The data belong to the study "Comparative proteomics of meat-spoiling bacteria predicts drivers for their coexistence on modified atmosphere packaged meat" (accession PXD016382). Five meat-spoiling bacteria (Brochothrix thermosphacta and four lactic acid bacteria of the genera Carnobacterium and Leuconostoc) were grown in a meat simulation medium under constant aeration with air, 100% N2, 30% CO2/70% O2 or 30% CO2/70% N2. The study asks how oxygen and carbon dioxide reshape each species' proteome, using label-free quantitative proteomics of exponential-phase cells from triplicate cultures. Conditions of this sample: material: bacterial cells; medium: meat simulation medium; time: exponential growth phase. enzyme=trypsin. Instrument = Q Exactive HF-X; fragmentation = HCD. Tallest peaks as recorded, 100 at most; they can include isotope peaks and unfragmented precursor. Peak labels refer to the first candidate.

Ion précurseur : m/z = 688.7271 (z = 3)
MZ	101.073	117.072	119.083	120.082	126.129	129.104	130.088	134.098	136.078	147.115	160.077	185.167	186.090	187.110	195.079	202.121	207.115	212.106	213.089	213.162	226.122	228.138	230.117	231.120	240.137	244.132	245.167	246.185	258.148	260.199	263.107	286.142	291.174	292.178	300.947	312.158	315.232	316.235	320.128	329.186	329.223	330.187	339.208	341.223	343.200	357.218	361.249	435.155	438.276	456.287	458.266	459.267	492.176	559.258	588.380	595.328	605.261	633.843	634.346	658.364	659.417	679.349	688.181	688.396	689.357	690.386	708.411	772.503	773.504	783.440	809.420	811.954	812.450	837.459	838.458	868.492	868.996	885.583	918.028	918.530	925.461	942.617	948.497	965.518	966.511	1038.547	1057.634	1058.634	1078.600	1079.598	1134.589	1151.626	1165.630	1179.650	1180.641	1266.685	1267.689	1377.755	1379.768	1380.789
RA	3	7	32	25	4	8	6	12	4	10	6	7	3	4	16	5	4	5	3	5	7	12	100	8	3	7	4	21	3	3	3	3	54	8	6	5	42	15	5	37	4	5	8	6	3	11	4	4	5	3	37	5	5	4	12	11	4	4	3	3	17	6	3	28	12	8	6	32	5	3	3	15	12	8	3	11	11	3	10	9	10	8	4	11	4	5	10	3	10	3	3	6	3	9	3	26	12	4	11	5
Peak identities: [(147.115, "y1"), (246.185, "y2"), (458.266, "y4"), (595.328, "y5"), (708.411, "y6"), (837.459, "y7"), (965.518, "y8"), (1078.600, "y9"), (1179.650, "y10"), (1266.685, "y11"), (633.843, "y11++"), (1379.768, "y12"), (690.386, "y12++"), (783.440, "y14++"), (811.954, "y15++"), (868.492, "y16++"), (918.028, "y17++"), (230.117, "b2"), (329.186, "b3"), (129.104, "y1-H2O"), (130.088, "y1-NH3"), (343.200, "y3-H2O"), (948.497, "y8-NH3"), (212.106, "b2-H2O"), (213.089, "b2-NH3"), (312.158, "b3-NH3"), (202.121, "a2"), (185.167, "internal VI-CO"), (187.110, "internal SV"), (213.162, "internal VI"), (226.122, "internal GSV-H2O"), (228.138, "internal QV"), (240.137, "internal IGS-H2O"), (244.132, "internal GSV"), (258.148, "internal IGS"), (341.223, "internal QVI"), (357.218, "internal VIGS"), (101.073, "Q immonium"), (231.120, "b2 13C"), (330.187, "b3 13C"), (459.267, "y4 13C"), (634.346, "y11++ 13C"), (812.450, "y15++ 13C"), (838.458, "y7 13C"), (868.996, "y16++ 13C"), (918.530, "y17++ 13C"), (1079.598, "y9 13C"), (1267.689, "y11 13C")]
Best match: TQVIGSVISTLQELHPDVK
Estimated confidence: very strong
Theoretical neutral mass: 2063.1263 Da; Precursor error: +16.1 ppm; Matched intensity: 52%; Protein's organism: Carnobacterium maltaromaticum
Probable co-eluting peptide: DGFDGILAGGITLK, 2+, precursor 688.89. Ions: y2 260.199, b3 320.128, y3 361.249, b4 435.155, b5 492.176, y6 588.380, b6 605.261, y7 659.417, y8 772.503, y9 885.583, y11 1057.634